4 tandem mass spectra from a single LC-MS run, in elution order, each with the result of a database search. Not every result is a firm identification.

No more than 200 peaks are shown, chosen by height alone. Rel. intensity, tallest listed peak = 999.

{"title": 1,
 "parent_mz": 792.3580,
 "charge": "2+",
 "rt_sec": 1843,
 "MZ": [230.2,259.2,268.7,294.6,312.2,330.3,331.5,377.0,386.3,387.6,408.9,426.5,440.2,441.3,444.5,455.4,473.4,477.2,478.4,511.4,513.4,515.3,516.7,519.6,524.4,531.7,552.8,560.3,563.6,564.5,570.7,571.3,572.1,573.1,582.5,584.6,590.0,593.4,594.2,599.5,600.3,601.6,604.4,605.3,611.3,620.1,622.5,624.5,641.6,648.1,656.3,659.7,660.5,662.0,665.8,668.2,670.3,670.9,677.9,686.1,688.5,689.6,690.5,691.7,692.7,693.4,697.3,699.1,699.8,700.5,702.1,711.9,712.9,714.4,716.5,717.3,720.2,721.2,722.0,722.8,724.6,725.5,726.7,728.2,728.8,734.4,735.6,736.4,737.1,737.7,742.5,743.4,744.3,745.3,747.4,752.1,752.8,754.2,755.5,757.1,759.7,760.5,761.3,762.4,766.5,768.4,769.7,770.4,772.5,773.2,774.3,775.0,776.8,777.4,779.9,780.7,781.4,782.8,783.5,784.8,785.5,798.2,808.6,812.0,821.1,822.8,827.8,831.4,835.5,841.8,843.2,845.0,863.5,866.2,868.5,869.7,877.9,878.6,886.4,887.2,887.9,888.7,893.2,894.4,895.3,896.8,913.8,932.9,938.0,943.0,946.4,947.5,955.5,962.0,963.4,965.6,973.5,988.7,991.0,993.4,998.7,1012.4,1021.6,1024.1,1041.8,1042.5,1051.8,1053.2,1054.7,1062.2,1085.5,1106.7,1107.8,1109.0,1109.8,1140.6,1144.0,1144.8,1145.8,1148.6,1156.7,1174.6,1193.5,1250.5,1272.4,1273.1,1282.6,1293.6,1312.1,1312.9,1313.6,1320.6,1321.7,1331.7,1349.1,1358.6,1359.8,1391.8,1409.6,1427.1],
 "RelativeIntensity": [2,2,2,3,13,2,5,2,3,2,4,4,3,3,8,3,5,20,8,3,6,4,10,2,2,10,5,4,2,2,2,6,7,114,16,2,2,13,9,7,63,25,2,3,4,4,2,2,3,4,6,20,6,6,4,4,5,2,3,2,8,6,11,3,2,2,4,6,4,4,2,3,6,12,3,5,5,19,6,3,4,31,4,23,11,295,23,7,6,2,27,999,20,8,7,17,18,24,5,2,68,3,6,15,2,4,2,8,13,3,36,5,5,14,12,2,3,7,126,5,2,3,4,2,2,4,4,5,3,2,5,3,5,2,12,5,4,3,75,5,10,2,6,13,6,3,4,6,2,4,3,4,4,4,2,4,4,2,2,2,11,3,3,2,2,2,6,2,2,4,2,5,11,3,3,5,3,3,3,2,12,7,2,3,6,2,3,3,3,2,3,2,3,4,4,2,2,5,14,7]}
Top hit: (tmt)-TISS(ph)PTSC(cam)EHR (0.70) or (tmt)-T(ph)ISSPTSC(cam)EHR (0.10) or (tmt)-TIS(ph)SPTSC(cam)EHR (0.10)
Peak assignments for the first candidate: 600.3 b4-H3PO4, 743.4 precursor-H3PO4 2+, 783.5 precursor-H2O 2+, 886.4 y7, 887.2 y7 isotope

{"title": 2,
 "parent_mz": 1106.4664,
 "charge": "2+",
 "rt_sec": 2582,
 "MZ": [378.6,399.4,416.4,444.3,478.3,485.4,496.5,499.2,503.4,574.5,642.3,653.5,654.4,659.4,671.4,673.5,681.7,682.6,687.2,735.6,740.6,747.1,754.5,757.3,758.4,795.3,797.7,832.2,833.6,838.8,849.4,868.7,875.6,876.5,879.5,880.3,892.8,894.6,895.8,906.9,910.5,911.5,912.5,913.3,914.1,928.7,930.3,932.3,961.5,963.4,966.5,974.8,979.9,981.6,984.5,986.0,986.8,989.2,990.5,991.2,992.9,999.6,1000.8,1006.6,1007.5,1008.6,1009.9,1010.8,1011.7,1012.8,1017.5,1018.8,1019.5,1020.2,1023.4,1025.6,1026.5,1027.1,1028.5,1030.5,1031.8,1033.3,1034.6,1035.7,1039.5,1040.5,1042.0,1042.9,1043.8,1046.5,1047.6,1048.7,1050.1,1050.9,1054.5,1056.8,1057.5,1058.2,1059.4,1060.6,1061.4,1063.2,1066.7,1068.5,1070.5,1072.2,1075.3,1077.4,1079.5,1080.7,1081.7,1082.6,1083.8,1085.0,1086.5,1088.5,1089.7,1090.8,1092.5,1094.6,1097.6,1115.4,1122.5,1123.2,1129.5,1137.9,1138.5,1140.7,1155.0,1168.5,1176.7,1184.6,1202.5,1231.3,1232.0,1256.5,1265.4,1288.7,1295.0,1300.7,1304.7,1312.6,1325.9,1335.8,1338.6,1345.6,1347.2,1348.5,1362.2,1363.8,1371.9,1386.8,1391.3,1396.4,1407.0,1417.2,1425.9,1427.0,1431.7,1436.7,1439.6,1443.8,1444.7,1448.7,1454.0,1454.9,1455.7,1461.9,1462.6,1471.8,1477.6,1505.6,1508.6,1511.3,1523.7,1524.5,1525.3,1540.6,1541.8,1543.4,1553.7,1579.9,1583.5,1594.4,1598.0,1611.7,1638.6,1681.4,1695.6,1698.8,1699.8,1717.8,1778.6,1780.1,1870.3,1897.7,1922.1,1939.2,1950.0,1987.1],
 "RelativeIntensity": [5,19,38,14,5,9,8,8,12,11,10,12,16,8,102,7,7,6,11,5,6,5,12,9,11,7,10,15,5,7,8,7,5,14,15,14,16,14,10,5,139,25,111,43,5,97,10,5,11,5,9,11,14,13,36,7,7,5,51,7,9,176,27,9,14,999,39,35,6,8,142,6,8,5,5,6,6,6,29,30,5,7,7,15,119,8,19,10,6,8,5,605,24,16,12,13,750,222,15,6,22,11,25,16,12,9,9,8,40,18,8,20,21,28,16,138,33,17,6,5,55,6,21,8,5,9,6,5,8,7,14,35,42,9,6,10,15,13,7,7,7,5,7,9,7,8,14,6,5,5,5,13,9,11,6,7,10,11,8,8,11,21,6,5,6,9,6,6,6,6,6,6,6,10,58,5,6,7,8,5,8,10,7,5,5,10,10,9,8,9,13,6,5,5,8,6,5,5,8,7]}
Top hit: (tmt)-SGERS(ph)GYSS(ph)PGSPGTPGSR (0.70) or (tmt)-S(ph)GERSGYSS(ph)PGSPGTPGSR (0.15) or (tmt)-SGERS(ph)GYS(ph)SPGSPGTPGSR (0.05)
Peak assignments for the first candidate: 416.4 y4, 671.4 y7, 912.5 y10, 1028.5 b7-H2O, 1057.5 precursor-H3PO4 2+, 1061.4 y11-H2O, 1079.5 y11, 1080.7 y11 isotope, 1097.6 precursor-H2O 2+, 1202.5 b9-H3PO4, 1443.8 b12-H3PO4, 1444.7 b12-H3PO4 isotope, 1523.7 b12-H2O, 1524.5 b12-H2O isotope

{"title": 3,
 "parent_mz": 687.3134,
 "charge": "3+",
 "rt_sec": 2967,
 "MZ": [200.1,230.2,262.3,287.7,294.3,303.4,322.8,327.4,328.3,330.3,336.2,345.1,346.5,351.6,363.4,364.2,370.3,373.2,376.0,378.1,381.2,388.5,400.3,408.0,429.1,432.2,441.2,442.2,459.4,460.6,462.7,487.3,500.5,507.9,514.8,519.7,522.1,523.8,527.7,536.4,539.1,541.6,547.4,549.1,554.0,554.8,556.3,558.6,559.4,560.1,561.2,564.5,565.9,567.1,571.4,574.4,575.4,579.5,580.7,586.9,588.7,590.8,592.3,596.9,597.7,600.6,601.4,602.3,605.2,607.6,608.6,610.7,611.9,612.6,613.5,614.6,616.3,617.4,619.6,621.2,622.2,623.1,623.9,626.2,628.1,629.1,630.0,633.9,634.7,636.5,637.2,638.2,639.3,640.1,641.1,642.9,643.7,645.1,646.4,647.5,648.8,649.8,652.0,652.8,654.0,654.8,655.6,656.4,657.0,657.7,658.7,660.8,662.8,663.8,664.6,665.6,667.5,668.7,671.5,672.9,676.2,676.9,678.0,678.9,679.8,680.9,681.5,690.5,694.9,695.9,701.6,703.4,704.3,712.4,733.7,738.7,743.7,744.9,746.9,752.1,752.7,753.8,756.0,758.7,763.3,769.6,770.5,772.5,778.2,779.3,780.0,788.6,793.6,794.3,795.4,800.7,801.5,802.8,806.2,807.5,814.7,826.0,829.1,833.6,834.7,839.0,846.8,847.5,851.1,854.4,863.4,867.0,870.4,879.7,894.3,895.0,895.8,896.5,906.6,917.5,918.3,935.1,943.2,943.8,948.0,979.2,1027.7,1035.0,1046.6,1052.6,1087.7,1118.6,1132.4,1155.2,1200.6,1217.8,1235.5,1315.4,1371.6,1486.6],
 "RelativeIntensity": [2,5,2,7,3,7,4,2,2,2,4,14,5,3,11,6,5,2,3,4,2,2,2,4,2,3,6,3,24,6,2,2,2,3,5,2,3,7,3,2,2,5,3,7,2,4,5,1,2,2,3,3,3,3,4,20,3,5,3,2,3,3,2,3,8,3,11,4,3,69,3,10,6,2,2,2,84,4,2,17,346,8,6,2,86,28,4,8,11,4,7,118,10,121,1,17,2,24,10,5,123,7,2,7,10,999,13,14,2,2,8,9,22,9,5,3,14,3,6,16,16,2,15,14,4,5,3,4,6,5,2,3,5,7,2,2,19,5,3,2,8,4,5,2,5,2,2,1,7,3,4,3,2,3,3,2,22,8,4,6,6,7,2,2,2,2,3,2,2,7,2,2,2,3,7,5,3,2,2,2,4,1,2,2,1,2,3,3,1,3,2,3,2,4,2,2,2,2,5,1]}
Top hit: (tmt)-K(tmt)S(ph)S(ph)TSFDDDAGRR (0.25) or (tmt)-K(tmt)S(ph)STS(ph)FDDDAGRR (0.20) or (tmt)-K(tmt)SST(ph)S(ph)FDDDAGRR (0.15) or (tmt)-K(tmt)S(ph)ST(ph)SFDDDAGRR (0.15)
Peak assignments for the first candidate: 459.4 y4, 574.4 y5, 575.4 y5 isotope, 654.8 precursor-H3PO4 3+, 801.5 b9 2+

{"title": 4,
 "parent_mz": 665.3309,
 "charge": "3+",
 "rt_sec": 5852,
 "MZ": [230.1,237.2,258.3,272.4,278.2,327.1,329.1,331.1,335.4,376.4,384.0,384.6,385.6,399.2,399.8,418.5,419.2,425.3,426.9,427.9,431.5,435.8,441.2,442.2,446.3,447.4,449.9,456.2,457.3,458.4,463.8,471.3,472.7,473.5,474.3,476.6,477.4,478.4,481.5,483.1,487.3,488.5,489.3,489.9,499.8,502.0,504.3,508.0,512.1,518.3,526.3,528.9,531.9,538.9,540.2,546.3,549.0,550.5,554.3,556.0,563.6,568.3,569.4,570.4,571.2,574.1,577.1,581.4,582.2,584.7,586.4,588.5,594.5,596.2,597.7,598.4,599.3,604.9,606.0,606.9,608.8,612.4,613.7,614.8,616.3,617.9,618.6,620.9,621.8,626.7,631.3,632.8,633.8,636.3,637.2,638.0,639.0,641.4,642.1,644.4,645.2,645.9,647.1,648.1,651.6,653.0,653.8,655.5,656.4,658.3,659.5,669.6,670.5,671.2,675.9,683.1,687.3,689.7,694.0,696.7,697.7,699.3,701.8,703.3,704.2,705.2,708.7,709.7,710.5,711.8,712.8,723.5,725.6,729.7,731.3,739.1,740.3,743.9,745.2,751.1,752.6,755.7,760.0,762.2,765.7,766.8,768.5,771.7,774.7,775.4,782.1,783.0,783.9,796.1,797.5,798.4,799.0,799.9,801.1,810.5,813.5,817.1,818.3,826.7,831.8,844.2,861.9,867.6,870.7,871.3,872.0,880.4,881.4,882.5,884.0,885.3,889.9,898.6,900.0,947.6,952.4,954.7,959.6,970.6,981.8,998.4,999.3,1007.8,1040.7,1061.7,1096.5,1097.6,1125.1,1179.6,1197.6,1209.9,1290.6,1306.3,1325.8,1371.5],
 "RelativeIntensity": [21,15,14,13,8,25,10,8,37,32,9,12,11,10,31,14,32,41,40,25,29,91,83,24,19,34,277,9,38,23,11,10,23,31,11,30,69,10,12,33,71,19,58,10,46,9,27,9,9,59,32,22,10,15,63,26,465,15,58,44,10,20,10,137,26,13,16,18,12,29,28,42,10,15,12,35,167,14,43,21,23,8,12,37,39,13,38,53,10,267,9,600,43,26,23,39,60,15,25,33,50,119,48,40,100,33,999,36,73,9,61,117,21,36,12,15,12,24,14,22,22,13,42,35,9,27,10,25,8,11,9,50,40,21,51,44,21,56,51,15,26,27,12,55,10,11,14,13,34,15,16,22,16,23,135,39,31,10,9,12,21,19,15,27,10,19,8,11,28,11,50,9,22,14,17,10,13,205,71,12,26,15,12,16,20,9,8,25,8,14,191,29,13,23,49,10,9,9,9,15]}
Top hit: (tmt)-NILVQTPESES(ph)PQSR (0.95)
Peak assignments: 435.8 y7 2+, 449.9 b6 2+, 457.3 b2, 487.3 y4, 488.5 y4 isotope, 549.0 y9 2+, 570.4 b3, 571.2 b3 isotope, 599.3 y10 2+, 632.8 precursor-H3PO4 3+, 636.3 y5-H2O, 651.6 b4-H2O, 669.6 b4, 670.5 b4 isotope, 797.5 b5, 798.4 b5 isotope, 898.6 b6, 1096.5 y9, 1097.6 y9 isotope, 1197.6 y10

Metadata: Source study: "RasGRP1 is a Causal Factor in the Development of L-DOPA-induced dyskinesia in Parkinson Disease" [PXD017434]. This sample is of Mus musculus origin. The study asks how striatal RasGRP1 contributes to L-DOPA-induced dyskinesia in a 6-hydroxydopamine lesioned mouse model of Parkinson disease. Striatum from wild type and RasGRP1 knockout mice treated with L-DOPA was analysed by TMT-labelled phosphoproteomics, with both genotypes multiplexed in each plex. Sample conditions: material: striatum; treatment: L-DOPA; extract: phosphopeptide enrichment (Fe-NTA). Enzyme used for proteolysis: trypsin. Data were collected with CID fragmentation on Orbitrap Fusion. MS2 resolution: low (0.5 m/z tolerance).